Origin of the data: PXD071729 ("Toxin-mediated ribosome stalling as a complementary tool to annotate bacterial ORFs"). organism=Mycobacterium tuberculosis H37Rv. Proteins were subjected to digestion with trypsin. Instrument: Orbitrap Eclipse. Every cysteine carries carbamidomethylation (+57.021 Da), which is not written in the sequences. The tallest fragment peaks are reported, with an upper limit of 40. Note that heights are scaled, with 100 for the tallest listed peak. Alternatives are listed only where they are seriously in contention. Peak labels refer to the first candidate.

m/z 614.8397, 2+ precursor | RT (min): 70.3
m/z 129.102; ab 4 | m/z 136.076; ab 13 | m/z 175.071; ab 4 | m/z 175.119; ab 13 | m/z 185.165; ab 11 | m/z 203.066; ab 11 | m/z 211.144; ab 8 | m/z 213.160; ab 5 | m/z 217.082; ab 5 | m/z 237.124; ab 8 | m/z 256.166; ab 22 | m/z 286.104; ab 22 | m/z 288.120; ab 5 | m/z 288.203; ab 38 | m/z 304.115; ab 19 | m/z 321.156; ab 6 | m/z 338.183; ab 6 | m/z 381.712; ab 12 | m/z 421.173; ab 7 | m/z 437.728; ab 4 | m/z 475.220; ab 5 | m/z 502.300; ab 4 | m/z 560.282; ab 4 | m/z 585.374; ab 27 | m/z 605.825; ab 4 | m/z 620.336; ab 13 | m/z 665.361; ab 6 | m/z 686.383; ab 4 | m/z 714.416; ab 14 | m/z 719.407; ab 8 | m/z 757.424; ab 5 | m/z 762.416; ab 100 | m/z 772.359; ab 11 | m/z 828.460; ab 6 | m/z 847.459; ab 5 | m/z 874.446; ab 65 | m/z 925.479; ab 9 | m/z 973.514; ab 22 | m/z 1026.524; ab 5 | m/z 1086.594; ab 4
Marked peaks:
y_1: 175.119
b_3: 256.166
y_2: 288.203
y_7^2: 437.728
y_5: 585.374
y_6: 714.416
y_7: 874.446
y_8: 973.514
y_9: 1086.594
Top hit: AALVCEPVTIR (very high, 99%)
Modifications: only the fixed ones; Calculated mass: 1227.6645 Da; Precursor mass error: +0.2 ppm; Protein match: Uncharacterized glycosyltransferase Rv1514c (Rv1514c, P9WMX9); Residues: 184-194; Order taken from the database: P7-T9
Further peaks fit a co-eluting peptide: SDTYPYVDIR [z=2] - b_2 203.066, b_3 304.115, y_4 502.300, y_5 665.361, y_6 762.416, y_7 925.479, y_8 1026.524